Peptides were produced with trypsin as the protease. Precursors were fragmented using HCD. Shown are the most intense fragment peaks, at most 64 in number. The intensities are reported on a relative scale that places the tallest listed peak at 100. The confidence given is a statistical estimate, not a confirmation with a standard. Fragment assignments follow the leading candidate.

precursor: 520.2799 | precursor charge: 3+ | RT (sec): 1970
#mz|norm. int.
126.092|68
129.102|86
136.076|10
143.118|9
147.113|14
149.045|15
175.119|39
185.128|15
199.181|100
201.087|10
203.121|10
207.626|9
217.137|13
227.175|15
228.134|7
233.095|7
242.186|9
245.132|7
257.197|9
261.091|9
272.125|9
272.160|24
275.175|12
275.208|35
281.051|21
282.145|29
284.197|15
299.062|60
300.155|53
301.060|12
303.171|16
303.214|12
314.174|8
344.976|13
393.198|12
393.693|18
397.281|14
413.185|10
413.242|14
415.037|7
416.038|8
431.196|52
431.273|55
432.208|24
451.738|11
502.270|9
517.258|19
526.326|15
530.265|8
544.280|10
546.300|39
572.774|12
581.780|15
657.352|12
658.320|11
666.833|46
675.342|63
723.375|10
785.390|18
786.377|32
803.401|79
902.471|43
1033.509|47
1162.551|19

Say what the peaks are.
175.12 (y1) | 303.21 (y2) | 431.27 (y3) | 546.30 (y4) | 675.34 (y5) | 803.40 (y6) | 902.47 (y7) | 451.74 (y7++) | 1033.51 (y8) | 517.26 (y8++) | 1162.55 (y9) | 581.78 (y9++) | 666.83 (y10++) | 723.38 (y11++) | 227.18 (b2) | 397.28 (b3) | 526.33 (b4) | 207.63 (y3-NH3++) | 658.32 (y5-NH3) | 785.39 (y6-H2O) | 786.38 (y6-NH3) | 393.20 (y6-H2O++) | 393.69 (y6-NH3++) | 572.77 (y9-H2O++) | 199.18 (a2) | 228.13 (int VQ) | 233.10 (int EM-CO) | 261.09 (int EM) | 272.16 (int K(ac)E-CO) | 282.15 (int K(ac)E-H2O) | 284.20 (int IK(ac)) | 300.16 (int K(ac)E) | 413.19 (int K(ac)EM-H2O) | 413.24 (int IK(ac)E) | 431.20 (int K(ac)EM) | 530.27 (int K(ac)EMV) | 544.28 (int IK(ac)EM) | 126.09 (immonium K(ac)-NH3) | 143.12 (immonium K(ac))

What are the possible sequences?
LIK(ac)EMVQEDQKR
Est. probability: 0.85
Close rivals: (ac)-LIKEMVQEDQKR (confidence 0.10)
Positional isomers that this scan does not fully resolve.

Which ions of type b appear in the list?
b2, b3 and b4.

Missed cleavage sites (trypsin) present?
Yes; the enzyme missed 1, after K11.